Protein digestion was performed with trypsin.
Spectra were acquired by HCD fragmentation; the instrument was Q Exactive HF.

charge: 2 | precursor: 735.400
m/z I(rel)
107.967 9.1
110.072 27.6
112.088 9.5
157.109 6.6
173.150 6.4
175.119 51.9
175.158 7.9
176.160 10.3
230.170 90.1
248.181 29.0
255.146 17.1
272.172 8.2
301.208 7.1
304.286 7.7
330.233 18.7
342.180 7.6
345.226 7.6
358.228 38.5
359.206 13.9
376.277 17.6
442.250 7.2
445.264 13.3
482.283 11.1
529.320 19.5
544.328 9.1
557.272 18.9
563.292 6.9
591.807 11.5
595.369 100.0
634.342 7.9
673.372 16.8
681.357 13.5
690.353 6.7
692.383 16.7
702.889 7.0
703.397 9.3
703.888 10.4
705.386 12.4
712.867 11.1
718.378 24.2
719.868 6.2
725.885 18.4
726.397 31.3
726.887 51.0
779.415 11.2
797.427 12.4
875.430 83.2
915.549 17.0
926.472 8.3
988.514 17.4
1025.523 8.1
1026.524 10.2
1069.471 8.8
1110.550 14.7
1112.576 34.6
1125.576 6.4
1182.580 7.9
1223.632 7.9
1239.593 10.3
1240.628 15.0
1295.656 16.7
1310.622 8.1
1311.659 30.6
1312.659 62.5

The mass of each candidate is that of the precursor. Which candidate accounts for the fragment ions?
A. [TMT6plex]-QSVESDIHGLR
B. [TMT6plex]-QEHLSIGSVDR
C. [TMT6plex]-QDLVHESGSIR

A ([TMT6plex]-QSVESDIHGLR). How many b and y ions match? 18 for A, 4 for B and 6 for C.

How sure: confident
Assigned peaks: 110.072 [immonium H]; 112.088 [immonium R-NH3]; 157.109 [y1-H2O]; 175.119 [y1]; 230.170 [intact tag]; 330.233 [a1]; 345.226 [y3]; 358.228 [b1]; 445.264 [b2]; 482.283 [y4]; 544.328 [b3]; 563.292 [b8^2+]; 591.807 [b9^2+]; 595.369 [y5]; 673.372 [b4]; 692.383 [y6-H2O]; 726.397 [p-H2O^2+]; 726.887 [p-NH3^2+]; 779.415 [y7-H2O]; 797.427 [y7]; 875.430 [b6]; 926.472 [y8]; 988.514 [b7]; 1025.523 [y9]; 1026.524 [y9 13C]; 1112.576 [y10]; 1125.576 [b8]; 1182.580 [b9]